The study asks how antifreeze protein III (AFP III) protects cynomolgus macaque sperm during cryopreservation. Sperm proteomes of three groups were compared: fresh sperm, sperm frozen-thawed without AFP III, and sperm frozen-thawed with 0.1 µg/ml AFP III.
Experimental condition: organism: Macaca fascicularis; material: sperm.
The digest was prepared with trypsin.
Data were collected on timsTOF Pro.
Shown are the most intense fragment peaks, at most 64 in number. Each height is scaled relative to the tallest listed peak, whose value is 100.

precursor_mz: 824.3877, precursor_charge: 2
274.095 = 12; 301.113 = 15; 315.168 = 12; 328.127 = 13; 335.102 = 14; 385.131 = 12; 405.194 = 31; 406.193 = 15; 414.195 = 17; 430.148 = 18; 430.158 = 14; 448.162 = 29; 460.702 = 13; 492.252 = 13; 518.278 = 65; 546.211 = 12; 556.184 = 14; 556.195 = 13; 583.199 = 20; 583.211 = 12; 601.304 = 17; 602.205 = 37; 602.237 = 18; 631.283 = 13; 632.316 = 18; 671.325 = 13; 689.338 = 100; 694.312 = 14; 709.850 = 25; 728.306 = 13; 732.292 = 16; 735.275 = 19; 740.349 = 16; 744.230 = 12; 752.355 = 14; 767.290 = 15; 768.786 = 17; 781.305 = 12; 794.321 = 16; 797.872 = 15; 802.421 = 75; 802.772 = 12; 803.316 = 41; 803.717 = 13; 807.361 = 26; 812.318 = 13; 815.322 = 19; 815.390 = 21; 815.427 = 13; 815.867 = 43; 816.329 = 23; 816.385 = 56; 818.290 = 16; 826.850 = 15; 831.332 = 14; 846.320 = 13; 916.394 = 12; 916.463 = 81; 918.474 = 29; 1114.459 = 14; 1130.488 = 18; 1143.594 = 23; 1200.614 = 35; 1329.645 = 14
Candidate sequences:
* GSSSEGNLNLGNLEEK (99%)
Theoretical neutral mass: 1646.7748 Da | Precursor mass error: -8.4 ppm | Peptide ends: one end was not made by the enzyme
Fragment annotation: 689.338: y6; 916.463: y8; 802.421: y7; 518.278: y4; 815.867: prec-NH3++; 602.205: b7-NH3; 1200.614: y11; 405.194: y3; 448.162: b5; 1143.594: y10; 815.390: prec-H2O++; 1130.488: b12; 632.316: y5; 414.195: EGNL internal; 301.113: b4-H2O; 430.158: b5-H2O; 752.355: y14++; 1329.645: y12; 671.325: y6-H2O